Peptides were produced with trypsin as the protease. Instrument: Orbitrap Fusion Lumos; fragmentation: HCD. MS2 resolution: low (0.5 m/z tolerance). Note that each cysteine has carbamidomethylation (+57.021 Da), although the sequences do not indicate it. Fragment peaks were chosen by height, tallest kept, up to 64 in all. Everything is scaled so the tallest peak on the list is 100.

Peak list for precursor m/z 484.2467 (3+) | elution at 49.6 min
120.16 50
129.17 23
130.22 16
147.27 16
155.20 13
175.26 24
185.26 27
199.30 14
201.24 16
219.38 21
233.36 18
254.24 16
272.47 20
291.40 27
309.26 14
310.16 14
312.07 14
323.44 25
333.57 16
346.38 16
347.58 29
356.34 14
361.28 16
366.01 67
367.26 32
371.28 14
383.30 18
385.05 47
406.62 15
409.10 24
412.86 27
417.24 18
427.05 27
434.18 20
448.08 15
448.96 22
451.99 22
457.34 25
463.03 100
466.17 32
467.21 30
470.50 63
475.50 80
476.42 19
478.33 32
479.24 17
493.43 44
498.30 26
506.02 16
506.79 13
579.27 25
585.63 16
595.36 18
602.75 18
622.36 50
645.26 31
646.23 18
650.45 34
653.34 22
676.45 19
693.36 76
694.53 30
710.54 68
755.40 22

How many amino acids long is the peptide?
Its length is 11 residues.

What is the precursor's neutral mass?
1449.718 Da, obtained as 3 × (m/z − 1.00728).

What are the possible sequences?
M(ox)VNHFIAEFK(carb)R (0.90)

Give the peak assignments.
175.26 [y_1], 346.38 [y_2], 493.43 [y_3], 622.36 [y_4], 693.36 [y_5], 602.75 [y_9²⁺], 361.28 [b_3], 498.30 [b_4], 645.26 [b_5], 323.44 [b_5²⁺], 478.33 [precursor-H2O³⁺], 120.16 [imm F], 694.53 [y_5+i]